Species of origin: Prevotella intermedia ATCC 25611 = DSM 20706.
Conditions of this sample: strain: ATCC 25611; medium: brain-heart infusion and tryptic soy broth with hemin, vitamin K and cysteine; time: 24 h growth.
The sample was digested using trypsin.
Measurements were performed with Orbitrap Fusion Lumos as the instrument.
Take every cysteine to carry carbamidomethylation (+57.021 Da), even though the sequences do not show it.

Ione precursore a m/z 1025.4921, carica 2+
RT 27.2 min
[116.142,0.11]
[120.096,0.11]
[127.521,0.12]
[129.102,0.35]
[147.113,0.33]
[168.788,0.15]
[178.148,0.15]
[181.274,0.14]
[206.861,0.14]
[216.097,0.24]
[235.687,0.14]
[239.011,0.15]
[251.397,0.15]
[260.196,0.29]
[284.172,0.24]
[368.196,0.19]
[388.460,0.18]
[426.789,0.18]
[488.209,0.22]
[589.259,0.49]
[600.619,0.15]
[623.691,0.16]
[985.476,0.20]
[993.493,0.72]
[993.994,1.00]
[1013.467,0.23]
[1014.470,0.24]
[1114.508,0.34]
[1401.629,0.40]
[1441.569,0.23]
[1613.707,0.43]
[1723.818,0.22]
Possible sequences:
  SERDTPQQATATDM[+15.9949]EILK, fairly confident, 90%
Mods: oxidation on M14
Chemical formula: C83H140N24O34S
Share of listed intensity explained: 60%
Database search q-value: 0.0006
Measured neutral mass: 2048.970 Da
Explained peaks: y1-18 129.10 | y1 147.11 | y2 260.20 | b4 488.21 | b5 589.26 | prec-64^2 993.49 | prec-64^2+i 993.99 | b9 1013.47 | b9+i 1014.47 | b10 1114.51 | b13 1401.63 | b15-64 1613.71